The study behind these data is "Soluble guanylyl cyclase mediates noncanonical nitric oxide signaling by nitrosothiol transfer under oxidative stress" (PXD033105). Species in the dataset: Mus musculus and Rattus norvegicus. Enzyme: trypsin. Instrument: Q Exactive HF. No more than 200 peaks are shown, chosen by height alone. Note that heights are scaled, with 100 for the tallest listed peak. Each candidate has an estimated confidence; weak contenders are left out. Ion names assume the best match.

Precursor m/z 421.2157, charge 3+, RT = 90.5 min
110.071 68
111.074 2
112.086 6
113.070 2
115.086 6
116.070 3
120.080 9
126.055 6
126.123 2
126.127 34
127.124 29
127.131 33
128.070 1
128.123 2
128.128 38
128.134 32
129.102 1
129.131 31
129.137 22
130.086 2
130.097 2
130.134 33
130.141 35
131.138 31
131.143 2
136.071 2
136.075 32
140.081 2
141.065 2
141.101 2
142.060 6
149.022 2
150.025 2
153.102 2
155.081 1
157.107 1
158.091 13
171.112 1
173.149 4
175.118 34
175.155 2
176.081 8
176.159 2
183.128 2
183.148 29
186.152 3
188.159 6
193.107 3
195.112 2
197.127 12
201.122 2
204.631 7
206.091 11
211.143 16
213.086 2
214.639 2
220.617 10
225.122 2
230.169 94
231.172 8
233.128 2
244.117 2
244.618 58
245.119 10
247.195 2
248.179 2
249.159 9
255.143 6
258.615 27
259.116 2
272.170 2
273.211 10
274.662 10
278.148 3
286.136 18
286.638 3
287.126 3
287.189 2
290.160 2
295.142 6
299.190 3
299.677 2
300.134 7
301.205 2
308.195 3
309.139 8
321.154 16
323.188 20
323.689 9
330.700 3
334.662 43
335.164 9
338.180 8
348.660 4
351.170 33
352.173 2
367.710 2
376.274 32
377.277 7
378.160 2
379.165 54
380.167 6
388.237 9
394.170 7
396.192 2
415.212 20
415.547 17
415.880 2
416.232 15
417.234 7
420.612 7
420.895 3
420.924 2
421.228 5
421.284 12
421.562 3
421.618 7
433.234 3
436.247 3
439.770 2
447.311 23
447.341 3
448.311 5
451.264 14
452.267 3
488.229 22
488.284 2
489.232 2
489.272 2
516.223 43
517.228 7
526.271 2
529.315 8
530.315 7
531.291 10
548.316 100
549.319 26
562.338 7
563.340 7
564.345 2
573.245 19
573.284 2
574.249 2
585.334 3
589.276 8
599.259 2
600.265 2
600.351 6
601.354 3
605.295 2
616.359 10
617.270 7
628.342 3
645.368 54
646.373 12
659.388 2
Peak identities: 110.071: immonium H; 111.074: immonium H+i; 112.086: immonium R-NH3; 126.123: reporter ion; 126.127: reporter ion; 127.124: reporter ion; 127.131: reporter ion; 128.123: reporter ion; 128.128: reporter ion; 128.134: reporter ion; 129.131: reporter ion; 129.137: reporter ion; 130.134: reporter ion; 130.141: reporter ion; 131.138: reporter ion; 131.143: reporter ion; 136.075: immonium Y; 157.107: y1-H2O; 158.091: y1-NH3; 175.118: y1; 183.148: PL-CO internal; 195.112: PP internal; 211.143: PL internal; 230.169: whole tag; 231.172: whole tag+i; 258.615: b2²⁺; 259.116: b2²⁺+i; 274.662: y4²⁺; 300.134: b3-H2O²⁺; 308.195: PPL internal; 309.139: b3²⁺; 321.154: y2-NH3; 323.188: y5²⁺; 323.689: y5²⁺+i; 338.180: y2; 348.660: b4-H2O²⁺; 351.170: a1; 352.173: a1+i; 379.165: b1; 380.167: b1+i; 415.212: parent-H2O³⁺; 415.547: parent-H2O³⁺+i; 415.880: parent-H2O³⁺+2i; 433.234: y7-H2O²⁺; 451.264: y3; 452.267: y3+i; 488.229: a2; 489.232: a2+i; 516.223: b2; 517.228: b2+i; 531.291: y4-NH3; 548.316: y4; 549.319: y4+i; 589.276: a3; 599.259: b3-H2O; 617.270: b3; 628.342: y5-NH3; 645.368: y5; 646.373: y5+i
Hits:
1. (+229.16)-C(+45.99)HTPPLYR - near certain, 99%
Modifications: a TMT 6/10/11-plex tag on the N-terminus and methylthio (MMTS) blocking on C1 | Formula: C53[13C]4H89N14[15N]O13S2 | Monoisotopic mass: 1260.6310 Da | Precursor mass error: -4.6 ppm | Matched intensity: 67% | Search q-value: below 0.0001 | Precursor neutral mass: 1260.625 Da | Order not fixed by the main ion series: none